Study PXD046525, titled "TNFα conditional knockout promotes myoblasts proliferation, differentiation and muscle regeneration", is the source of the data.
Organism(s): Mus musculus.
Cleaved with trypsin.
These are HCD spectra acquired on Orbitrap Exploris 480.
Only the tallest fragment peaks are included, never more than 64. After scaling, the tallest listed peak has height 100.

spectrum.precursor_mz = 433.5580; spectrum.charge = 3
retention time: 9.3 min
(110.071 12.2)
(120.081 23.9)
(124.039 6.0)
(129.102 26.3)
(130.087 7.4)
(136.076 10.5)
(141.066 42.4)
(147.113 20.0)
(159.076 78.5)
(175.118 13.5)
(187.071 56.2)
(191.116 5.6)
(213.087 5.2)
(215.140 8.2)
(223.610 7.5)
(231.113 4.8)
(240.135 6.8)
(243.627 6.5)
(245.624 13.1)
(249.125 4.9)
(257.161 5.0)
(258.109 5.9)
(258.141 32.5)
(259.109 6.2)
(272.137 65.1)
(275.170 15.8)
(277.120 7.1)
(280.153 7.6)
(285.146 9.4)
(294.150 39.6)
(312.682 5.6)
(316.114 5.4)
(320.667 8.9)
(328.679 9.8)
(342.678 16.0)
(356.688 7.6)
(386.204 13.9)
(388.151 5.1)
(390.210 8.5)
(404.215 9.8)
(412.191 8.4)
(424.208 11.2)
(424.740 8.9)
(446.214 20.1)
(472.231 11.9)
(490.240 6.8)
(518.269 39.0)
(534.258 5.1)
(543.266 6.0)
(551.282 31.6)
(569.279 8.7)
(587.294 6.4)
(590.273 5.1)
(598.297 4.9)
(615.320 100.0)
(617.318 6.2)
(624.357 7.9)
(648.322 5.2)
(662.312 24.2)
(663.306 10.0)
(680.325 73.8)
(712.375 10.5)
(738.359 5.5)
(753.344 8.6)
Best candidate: GPHTPPPPGAAGSR
How sure: 0.90
Mods: none; Elemental formula: C56H87N19O17; Cleavages seen: 6 of 13; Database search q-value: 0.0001; Taxon: Mus musculus; Stretches of unproven order: G1-P5, G9-A10, A11-S13
Assignments:
| m/z | ion |
|---|---|
| 615.320 | y(7) |
| 294.150 | b(6)++ |
| 518.269 | y(6) |
| 342.678 | b(7)++ |
| 175.118 | y(1) |
| 245.624 | b(5)++ |
| 110.071 | imm(H) |
| 472.231 | b(5)-H2O |
| 712.375 | y(8) |
| 285.146 | b(6)-H2O++ |
| 569.279 | b(6)-H2O |
| 390.210 | y(4) |
| 356.688 | y(8)++ |
| 490.240 | b(5) |
| 587.294 | b(6) |
| 598.297 | y(7)-NH3 |